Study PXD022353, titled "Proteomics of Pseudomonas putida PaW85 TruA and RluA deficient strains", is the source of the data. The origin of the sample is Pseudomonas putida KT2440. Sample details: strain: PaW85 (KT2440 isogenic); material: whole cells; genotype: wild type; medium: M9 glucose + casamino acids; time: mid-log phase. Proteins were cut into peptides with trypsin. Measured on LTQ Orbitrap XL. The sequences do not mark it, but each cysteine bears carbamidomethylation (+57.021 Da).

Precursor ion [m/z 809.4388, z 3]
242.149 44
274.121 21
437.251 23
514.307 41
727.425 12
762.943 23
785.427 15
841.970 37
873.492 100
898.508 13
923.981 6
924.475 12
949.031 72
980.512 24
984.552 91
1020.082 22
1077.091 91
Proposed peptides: {"ICNAATIIGLQWLALNRDEVR": "highly likely"}
PTMs: only the fixed ones
Precursor error: +1.9 ppm
Share of listed intensity explained: 59%
From protein: ADP-ribose pyrophosphatase (nudF, Q88DA8)
Protein positions: 185-205
Observed mass: 2425.295 Da
Residues whose order the peaks leave open: I1-C2, N3-A4, G9-R21
Identified fragments: 984.552 is y17(2+); 1077.091 is y19(2+); 949.031 is y16(2+); 242.149 is internal LQ; 841.970 is y14(2+); 274.121 is b2; 785.427 is y13(2+); 898.508 is y15(2+)